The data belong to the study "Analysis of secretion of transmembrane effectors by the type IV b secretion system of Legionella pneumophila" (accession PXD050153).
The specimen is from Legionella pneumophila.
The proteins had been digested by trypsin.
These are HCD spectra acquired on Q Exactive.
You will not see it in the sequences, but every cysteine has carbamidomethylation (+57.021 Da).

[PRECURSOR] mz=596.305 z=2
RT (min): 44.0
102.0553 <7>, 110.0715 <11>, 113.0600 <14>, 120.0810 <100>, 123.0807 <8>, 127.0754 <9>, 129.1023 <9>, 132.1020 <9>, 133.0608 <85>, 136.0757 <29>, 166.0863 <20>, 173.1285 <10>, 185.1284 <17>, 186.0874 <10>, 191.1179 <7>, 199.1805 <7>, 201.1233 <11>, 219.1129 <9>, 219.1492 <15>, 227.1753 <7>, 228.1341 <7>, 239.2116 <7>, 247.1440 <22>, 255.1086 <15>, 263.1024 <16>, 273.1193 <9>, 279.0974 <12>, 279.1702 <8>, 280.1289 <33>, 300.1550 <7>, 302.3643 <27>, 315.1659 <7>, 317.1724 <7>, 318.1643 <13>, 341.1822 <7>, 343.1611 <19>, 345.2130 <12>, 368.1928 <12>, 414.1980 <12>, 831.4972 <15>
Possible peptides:
1) ANSLINDLAFN | more likely than not
Ion assignments: {"imm. F": 120.0810, "y1": 133.0608, "internal SL-CO": 173.1285, "internal LA": 185.1284, "b2": 186.0874, "internal AF-CO": 191.1179, "internal LI-CO": 199.1805, "internal SL": 201.1233, "internal AF": 219.1129, "internal LI": 227.1753, "internal IN": 228.1341, "b3-H2O": 255.1086, "y2-NH3": 263.1024, "b3": 273.1193, "y2": 280.1289, "internal DLA": 300.1550, "internal NSL": 315.1659, "internal IND": 343.1611, "b4-H2O": 368.1928, "internal NDLA": 414.1980}